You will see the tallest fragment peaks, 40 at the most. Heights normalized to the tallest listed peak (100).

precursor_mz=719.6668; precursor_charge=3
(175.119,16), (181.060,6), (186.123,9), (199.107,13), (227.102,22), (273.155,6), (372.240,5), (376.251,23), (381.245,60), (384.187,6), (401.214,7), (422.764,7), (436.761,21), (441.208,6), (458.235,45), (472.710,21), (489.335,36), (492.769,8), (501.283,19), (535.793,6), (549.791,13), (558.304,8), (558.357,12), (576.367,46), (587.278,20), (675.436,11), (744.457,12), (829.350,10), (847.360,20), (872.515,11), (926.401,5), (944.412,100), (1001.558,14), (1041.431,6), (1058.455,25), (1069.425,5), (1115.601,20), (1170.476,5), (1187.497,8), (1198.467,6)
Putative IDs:
1. (tmtpro)-ALSVS(ph)QENPEMEGPER (confident, 99%)
PTMs: a TMTpro tag on the N-terminus and phosphorylation on S5
Formula: C80[13C]7H143N22[15N]2O35PS
Calculated monoisotopic mass: 2155.9782 Da
Mass error: +0.2 ppm
Intensity explained: 74%
Specificity: one end was not made by the enzyme
Fragment ions:
944.41,y8
576.37,b3
458.24,y4
489.34,b2
1058.46,y9
376.25,b1
227.10,internal PE
472.71,y8²⁺
847.36,y7
1115.60,b8-H3PO4
587.28,y5
175.12,y1
1001.56,b7-H3PO4
199.11,internal PE-CO
558.36,b3-H2O
744.46,b5-H3PO4
675.44,b4
872.52,b6-H3PO4
829.35,y7-H2O
1187.50,y10
401.21,y3
441.21,y4-NH3
384.19,y3-NH3
1041.43,y9-NH3
1170.48,y10-NH3
926.40,y8-H2O

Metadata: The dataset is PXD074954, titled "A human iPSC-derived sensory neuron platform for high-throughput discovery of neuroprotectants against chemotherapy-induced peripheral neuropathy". The biological source of the sample is Homo sapiens. The sample: run type: fraction series; extract: Fe-NTA phosphopeptide enrichment; fraction: 7. Digestion of the proteins employed trypsin. The fragmentation method was HCD, and the measurements were made on Orbitrap Ascend.